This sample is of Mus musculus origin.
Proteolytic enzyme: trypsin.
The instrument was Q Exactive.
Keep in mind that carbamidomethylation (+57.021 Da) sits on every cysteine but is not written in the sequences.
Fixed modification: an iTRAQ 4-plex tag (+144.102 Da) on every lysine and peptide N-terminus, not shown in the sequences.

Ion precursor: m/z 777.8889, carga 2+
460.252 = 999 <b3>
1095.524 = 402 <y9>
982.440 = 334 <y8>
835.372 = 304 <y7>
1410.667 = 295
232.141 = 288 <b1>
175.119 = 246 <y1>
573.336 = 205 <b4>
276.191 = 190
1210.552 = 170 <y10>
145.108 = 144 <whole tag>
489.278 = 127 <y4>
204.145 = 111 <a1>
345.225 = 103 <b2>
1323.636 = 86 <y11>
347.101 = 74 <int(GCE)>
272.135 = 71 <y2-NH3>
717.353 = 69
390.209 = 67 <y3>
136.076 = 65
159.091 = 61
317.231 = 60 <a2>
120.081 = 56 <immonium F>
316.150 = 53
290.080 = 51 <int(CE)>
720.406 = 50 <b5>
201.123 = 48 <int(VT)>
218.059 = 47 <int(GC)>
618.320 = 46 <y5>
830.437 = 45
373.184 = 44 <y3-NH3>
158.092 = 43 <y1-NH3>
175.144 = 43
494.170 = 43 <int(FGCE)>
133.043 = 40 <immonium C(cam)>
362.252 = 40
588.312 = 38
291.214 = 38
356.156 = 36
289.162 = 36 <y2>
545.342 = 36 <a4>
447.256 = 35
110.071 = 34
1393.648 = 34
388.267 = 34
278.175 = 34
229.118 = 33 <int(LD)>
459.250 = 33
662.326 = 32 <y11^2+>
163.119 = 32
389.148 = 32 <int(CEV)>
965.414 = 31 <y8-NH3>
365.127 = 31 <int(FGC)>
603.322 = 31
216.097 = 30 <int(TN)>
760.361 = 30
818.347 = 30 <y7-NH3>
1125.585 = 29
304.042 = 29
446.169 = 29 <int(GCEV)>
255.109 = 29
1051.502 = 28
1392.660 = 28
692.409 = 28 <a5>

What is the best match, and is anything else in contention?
{"SLDLFGCEVTNR": "very strong"}

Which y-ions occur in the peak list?
y1, y2, y3, y4, y5, y7, y8, y9, y10 and y11.

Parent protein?
Acidic leucine-rich nuclear phosphoprotein 32 family member B (Anp32b, Q9EST5), residues 117 to 128.

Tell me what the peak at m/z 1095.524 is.
Assignment for m/z 1095.524: y9, i.e. the last 9 residues (LFGCEVTNR), charge 1+.

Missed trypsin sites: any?
There are none.